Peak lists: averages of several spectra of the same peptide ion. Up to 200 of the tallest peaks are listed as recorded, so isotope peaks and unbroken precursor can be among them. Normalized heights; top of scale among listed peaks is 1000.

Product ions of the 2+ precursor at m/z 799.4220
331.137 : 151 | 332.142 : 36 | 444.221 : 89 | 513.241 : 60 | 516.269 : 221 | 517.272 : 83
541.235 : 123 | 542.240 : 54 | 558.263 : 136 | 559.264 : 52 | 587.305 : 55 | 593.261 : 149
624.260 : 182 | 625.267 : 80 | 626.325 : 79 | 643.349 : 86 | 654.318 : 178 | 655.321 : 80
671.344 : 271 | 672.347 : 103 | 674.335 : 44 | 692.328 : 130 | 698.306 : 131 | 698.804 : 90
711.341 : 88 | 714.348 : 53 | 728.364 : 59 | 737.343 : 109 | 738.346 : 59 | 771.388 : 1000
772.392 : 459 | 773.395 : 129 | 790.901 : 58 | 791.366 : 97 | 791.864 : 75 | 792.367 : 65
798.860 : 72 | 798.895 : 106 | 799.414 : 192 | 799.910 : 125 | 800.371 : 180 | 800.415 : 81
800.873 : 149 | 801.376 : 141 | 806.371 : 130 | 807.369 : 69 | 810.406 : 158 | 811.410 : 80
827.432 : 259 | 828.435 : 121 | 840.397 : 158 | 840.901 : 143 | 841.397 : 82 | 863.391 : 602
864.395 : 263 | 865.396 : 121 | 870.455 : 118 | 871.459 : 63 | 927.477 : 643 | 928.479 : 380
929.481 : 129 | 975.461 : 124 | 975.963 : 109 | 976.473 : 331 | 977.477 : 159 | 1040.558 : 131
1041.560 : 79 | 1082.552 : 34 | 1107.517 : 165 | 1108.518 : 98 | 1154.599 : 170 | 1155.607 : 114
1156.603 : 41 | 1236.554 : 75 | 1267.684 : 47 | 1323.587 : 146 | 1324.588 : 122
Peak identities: y5 (516.269), y6 +A (587.305), y7 +S (674.335), y8 +P (771.388), y9 +V (870.455), y10 +G (927.477), y11 +I (1040.558), y12 +N (1154.599), y13 +L (1267.684), b3 +GC(cam)L (331.137), b4 +L (444.221), b5 +N (558.263), b6 +I (671.344), b7 +G (728.364), b8 +V (827.432), b11 +PSA (1082.552), b5-NH3 (541.235), b6-NH3 (654.318), b7-NH3 (711.341), b8-NH3 (810.406), a6 (643.349), parent-NH3(2+) (790.901), parent(2+) (799.414), b3 M+1 (332.142), y5 M+1 (517.272), b5-NH3 M+1 (542.240), b5 M+1 (559.264), b6-NH3 M+1 (655.321), b6 M+1 (672.347), y8 M+1 (772.392), y8 M+2 (773.395), parent(2+) M+1 (799.910), parent(2+) M+2 (800.415), b8-NH3 M+1 (811.410), b8 M+1 (828.435), y9 M+1 (871.459), y10 M+1 (928.479), y10 M+2 (929.481), y11 M+1 (1041.560), y12 M+1 (1155.607), y12 M+2 (1156.603)
Possible identities:
1. GC(cam)LLNIGVPSAPSANK (firm, 99%)
Chemical formula: C68H116N20O22S | Calculated mass: 1596.8294 Da | Backbone bonds with an ion: 9 of 15 | Stretches of unproven order: G1-L3, P12-K16

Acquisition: The sample was taken from Zea mays. Spectra were acquired by CID fragmentation.